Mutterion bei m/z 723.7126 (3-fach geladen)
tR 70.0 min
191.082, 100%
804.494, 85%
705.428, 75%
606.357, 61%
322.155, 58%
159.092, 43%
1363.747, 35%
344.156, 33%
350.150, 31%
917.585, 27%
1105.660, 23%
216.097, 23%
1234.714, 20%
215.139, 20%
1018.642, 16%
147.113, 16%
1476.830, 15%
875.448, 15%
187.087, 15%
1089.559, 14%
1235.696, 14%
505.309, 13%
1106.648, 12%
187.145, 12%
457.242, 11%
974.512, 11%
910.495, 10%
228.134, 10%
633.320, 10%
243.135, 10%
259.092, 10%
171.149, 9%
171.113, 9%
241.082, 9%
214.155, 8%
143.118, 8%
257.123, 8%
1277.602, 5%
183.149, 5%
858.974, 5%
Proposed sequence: YWSQQIEESTIVVTTRTK
Probability: 0.99
Molecular formula: C96H153N25O32
Theoretical neutral mass: 2168.1113 Da
Error: +2.1 ppm
Intensity explained: 72%
Bonds covered: 12 of 17
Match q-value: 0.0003
Neutral mass: 2168.116 Da
Residues whose order the peaks leave open: Y1-W2, S3-Q5, T15-T17
What each peak is: [(147.113, "y1"), (159.092, "imm(W)"), (187.145, "internal-TI-CO"), (215.139, "internal-TI"), (216.097, "internal-SQ"), (241.082, "internal-EE-H2O"), (243.135, "internal-IE"), (257.123, "internal-QQ"), (259.092, "internal-EE"), (322.155, "a2"), (344.156, "internal-SQQ"), (350.150, "b2"), (457.242, "internal-SQQI"), (505.309, "y4"), (606.357, "y5"), (705.428, "y6"), (804.494, "y7"), (910.495, "y16 2+"), (917.585, "y8"), (1018.642, "y9"), (1105.660, "y10"), (1234.714, "y11"), (1363.747, "y12"), (1476.830, "y13")]

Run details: The sample originates from Equus caballus. Plasma lysed in Na2CO3 with inhibitors, sonicated, urea/thiourea denatured, reduced (DTT), alkylated (iodoacetamide), Lys-C/trypsin digested, lipids precipitated with formic acid, desalted; processed in batches of 12; LC-MS/MS on Orbitrap (Exactive Plus / Exploris 480). The protease used was trypsin. Ion dissociation was performed by HCD.